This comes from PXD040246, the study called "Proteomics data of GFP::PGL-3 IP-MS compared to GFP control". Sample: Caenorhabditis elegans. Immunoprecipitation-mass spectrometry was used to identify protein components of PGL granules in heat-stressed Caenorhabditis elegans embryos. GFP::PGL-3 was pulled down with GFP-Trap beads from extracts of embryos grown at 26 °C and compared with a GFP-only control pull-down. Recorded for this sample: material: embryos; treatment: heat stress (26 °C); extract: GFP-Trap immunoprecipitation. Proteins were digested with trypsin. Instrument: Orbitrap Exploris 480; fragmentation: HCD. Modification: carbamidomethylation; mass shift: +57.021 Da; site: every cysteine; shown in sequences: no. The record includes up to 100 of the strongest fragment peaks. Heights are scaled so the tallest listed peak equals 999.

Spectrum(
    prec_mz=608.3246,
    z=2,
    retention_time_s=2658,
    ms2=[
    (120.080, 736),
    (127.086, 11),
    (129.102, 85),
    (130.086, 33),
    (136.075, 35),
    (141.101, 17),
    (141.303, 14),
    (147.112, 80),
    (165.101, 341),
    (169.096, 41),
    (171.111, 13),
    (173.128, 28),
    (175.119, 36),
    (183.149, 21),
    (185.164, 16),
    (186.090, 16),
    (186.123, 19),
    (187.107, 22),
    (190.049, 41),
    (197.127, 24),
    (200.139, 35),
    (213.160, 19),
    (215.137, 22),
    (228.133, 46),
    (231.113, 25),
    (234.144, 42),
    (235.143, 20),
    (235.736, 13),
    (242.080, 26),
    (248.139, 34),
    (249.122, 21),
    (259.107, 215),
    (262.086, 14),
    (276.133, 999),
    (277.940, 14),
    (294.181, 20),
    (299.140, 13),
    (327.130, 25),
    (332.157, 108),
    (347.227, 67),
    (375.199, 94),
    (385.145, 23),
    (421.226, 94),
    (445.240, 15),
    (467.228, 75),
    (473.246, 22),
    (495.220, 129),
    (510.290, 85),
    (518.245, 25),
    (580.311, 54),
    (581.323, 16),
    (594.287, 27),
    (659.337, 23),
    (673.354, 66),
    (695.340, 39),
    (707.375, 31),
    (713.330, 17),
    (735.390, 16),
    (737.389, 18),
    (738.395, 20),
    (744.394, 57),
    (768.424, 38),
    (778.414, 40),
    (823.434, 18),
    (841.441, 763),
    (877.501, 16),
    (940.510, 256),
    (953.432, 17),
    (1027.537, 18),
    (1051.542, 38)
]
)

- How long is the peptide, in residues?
  10 amino acid residues.

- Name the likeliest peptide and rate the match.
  {"FQVPAYYLSK": "99%"}

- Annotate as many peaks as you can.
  {"y1": 147.112, "y2": 234.144, "y3": 347.227, "y4": 510.290, "y5": 673.354, "y6": 744.394, "y7": 841.441, "y7^2": 421.226, "y8": 940.510, "b2": 276.133, "b3": 375.199, "y1-18": 129.102, "y1-17": 130.086, "y7-18": 823.434, "b2-17": 259.107, "a2": 248.139, "internal-PA-28": 141.101, "internal-PA": 169.096, "internal-VP": 197.127, "internal-QV-28": 200.139, "internal-QV": 228.133, "internal-YY-28": 299.140, "internal-YY": 327.130, "internal-PAY": 332.157, "internal-PAYY": 495.220, "internal-PAYYLS": 695.340, "imm. F": 120.080, "imm. Y": 136.075}

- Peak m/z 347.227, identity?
  Ion y3 is the peak at m/z 347.227: the last 3 residues (LSK), charge 1+.

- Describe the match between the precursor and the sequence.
  The calculated m/z comes out at 608.3241, for an error of +0.9 ppm.

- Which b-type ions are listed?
  b2 and b3.

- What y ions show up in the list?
  y1, y2, y3, y4, y5, y6, y7 and y8.